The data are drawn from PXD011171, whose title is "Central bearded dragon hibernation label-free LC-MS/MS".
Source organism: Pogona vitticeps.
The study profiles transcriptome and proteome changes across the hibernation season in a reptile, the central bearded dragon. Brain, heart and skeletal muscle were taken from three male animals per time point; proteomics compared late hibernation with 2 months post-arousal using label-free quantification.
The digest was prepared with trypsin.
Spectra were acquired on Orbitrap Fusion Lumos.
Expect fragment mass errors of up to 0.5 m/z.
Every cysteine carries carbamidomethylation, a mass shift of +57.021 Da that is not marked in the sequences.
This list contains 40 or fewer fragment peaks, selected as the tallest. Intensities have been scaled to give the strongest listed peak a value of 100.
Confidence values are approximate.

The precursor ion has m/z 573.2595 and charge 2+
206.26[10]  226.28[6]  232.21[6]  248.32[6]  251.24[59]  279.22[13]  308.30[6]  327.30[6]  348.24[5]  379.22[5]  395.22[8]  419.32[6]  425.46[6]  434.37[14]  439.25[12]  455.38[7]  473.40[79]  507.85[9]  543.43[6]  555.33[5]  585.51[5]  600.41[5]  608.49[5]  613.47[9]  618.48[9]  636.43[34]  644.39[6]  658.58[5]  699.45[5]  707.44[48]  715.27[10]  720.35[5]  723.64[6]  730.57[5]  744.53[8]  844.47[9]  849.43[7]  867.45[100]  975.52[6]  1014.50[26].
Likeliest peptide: MFCAYPQTK
Match probability: 99%
PTMs: only the fixed ones | Formula: C51H76N12O14S2 | Error: -0.1 ppm | Intensity explained: 73% | Precursor neutral mass: 1144.504 Da
Ions assigned: 248.32 (y2) | 251.24 (a2) | 279.22 (b2) | 434.37 (y7++) | 439.25 (b3) | 455.38 (y4-H2O) | 473.40 (y4) | 507.85 (y8++) | 618.48 (y5-H2O) | 636.43 (y5) | 707.44 (y6) | 849.43 (y7-H2O) | 867.45 (y7) | 1014.50 (y8)